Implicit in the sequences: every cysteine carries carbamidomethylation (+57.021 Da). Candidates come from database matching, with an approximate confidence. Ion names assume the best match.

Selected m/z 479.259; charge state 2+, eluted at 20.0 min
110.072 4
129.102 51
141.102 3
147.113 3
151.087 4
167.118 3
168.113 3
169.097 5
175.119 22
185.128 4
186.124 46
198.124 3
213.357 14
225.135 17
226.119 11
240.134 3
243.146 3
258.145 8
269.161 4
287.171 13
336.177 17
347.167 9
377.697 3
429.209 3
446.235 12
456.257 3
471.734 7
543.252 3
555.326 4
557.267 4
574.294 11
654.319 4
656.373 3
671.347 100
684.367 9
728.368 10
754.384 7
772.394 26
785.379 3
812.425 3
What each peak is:
* 175.12 = y1
* 347.17 = y3
* 446.24 = y4
* 574.29 = y5
* 671.35 = y6
* 336.18 = y6(2+)
* 772.39 = y7
* 186.12 = b2
* 287.17 = b3
* 429.21 = y4-NH3
* 557.27 = y5-NH3
* 654.32 = y6-NH3
* 754.38 = y7-H2O
* 377.70 = y7-H2O(2+)
* 168.11 = b2-H2O
* 169.10 = b2-NH3
* 269.16 = b3-H2O
* 198.12 = PQ-CO internal
* 226.12 = PQ internal
Candidate: GKTPQVGDR (99%)
Mods: none | Molecular formula: C39H68N14O14 | Share of listed intensity explained: 65% | Cleavages seen: 6 of 8 | Precursor neutral mass: 956.503 Da

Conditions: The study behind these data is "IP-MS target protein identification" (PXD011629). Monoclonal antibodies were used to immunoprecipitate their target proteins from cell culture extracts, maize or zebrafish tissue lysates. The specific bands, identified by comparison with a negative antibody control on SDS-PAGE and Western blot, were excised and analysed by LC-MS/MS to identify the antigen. Experimental condition: material: SDS-PAGE gel band of immunoprecipitate; treatment: immunoprecipitation with monoclonal antibody; extract: antibody pull-down, in-gel digest. Proteins were subjected to digestion with trypsin. For these spectra the fragmentation method was HCD.